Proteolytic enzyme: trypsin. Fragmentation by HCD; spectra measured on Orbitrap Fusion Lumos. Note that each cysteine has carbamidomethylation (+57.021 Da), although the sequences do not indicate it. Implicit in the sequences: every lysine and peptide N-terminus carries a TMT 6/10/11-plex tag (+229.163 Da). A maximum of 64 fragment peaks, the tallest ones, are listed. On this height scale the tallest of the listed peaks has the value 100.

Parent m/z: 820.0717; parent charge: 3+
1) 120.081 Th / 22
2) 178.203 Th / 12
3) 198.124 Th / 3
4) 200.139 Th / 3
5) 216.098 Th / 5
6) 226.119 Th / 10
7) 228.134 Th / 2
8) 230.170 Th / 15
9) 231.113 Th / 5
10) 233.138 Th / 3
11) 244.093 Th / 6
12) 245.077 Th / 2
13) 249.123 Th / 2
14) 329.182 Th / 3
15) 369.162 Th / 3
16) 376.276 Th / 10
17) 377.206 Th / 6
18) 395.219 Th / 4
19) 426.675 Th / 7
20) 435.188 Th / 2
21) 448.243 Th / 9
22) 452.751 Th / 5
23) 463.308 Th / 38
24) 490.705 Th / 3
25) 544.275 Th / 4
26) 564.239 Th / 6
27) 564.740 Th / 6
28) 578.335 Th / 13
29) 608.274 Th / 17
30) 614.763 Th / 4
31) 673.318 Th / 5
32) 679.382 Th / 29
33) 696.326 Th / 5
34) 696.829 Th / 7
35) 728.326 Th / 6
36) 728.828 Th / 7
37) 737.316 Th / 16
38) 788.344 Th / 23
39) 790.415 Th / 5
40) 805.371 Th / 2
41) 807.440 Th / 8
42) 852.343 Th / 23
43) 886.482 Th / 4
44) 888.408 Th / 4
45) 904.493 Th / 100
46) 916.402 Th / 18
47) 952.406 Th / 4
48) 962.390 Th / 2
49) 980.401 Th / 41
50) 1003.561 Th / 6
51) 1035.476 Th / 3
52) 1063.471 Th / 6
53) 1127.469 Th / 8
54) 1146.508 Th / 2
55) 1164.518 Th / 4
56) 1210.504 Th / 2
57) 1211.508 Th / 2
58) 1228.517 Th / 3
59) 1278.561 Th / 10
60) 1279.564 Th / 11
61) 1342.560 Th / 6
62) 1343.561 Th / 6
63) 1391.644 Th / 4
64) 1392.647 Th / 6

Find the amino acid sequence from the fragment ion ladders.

Precursor: m/z 820.0717; charge: 3+; neutral mass: 2457.193 Da.

y series, C-terminal end first, starting from the mass of water plus a proton (19.018):
y1 376.276: +357.258 = K(+229.16)
y2 463.308: +87.032 = S
y3 578.335: +115.027 = D
y4 679.382: +101.047 = T
y5 807.440: +128.058 = Q
y6 904.493: +97.053 = P
y7 1003.561: +99.068 = V
Step from the last y ion to MH+: 1454.64 = a gap, left open

With a proton (1.007) as the starting point, the b ladder from the N-terminus reads:
b1 377.206: +376.199 = M(+15.99) with the terminal +229.16
b2 448.243: +71.037 = A
b3 608.274: +160.031 = C(+57.02)
b4 737.316: +129.042 = E
b5 852.343: +115.027 = D
b6 980.401: +128.058 = Q
b7 1127.469: +147.068 = F
b8 1228.517: +101.048 = T
b9 1342.560: +114.043 = N

Given the precursor mass, the b ion at 1342.560 and the y ion at 1003.561 break bonds that are 113.09 apart: L/I

This spectrum was matched to M(ox)ACEDQFTNLVPQTDSK, which has a computed mass of 2457.192 Da. The masses do not tell L from I, so that choice is not read from the ladders.

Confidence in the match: very high
Peak annotations: F immonium 120.081, int PQ-28 198.124, int NL-28 200.139, int TN 216.098, int PQ 226.119, int NL 228.134, tag ion 230.170, int FT-18 231.113, int DQ 244.093, int ED 245.077, int FT 249.123, int TNL 329.182, y1 376.276, b1 377.206, y5-18^2 395.219, b2 448.243, y6^2 452.751, y2 463.308, b3-64 544.275, y3 578.335, b3 608.274, b4-64 673.318, y4 679.382, b4 737.316, b5-64 788.344, y5-17 790.415, y5 807.440, b5 852.343, y6-18 886.482, y6 904.493, b6-64 916.402, a6 952.406, b6-18 962.390, b6 980.401, y7 1003.561, b7-64 1063.471, b7 1127.469, b8-64 1164.518, b8-18 1210.504, b8-18 M+1 1211.508, b8 1228.517, b9-64 1278.561, b9-64 M+1 1279.564, b9 1342.560, b9 M+1 1343.561, b10-64 1391.644, b10-64 M+1 1392.647